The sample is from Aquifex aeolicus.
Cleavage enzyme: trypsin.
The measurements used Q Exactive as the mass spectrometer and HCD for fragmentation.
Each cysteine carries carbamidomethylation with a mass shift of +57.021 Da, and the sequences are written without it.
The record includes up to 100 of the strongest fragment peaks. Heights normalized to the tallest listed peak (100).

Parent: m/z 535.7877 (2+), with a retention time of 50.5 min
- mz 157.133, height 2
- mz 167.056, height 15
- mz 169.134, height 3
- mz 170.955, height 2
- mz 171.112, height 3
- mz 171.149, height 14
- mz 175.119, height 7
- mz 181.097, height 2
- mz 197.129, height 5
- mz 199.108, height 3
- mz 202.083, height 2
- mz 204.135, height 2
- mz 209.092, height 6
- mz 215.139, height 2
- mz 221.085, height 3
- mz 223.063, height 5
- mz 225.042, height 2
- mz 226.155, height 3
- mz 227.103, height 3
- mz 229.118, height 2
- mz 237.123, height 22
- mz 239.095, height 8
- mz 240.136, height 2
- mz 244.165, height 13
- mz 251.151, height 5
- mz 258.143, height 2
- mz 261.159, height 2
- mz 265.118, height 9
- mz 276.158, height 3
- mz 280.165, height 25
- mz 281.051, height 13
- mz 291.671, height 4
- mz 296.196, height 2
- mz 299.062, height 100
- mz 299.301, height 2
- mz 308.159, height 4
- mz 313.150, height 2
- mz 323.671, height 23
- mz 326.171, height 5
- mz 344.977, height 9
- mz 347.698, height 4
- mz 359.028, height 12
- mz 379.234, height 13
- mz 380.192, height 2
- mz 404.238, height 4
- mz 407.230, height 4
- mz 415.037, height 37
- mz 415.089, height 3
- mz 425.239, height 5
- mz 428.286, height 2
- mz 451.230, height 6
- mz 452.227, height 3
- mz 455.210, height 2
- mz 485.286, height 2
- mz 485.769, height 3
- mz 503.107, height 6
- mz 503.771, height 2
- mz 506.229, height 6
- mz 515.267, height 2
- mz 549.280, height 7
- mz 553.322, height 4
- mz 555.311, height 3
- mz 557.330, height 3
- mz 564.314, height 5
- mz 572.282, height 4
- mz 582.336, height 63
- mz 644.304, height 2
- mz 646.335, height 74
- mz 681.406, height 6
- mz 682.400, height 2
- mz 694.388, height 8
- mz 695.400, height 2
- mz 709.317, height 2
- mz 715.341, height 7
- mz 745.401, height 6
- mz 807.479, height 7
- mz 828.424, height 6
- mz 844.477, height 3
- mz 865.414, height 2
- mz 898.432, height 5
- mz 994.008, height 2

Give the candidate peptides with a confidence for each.
* EPVVPGAVM(ox)R: 99%

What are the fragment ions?
175.119 -> y1, 199.108 -> a2, 209.092 -> b2-H2O, 227.103 -> b2, 291.671 -> y6-CH4SO(2+), 296.196 -> int. PVV, 308.159 -> b3-H2O, 323.671 -> y6(2+), 326.171 -> b3, 407.230 -> b4-H2O, 425.239 -> b4, 485.286 -> y5-CH4SO, 549.280 -> y5, 582.336 -> y6-CH4SO, 646.335 -> y6, 681.406 -> y7-CH4SO, 745.401 -> y7, 844.477 -> y8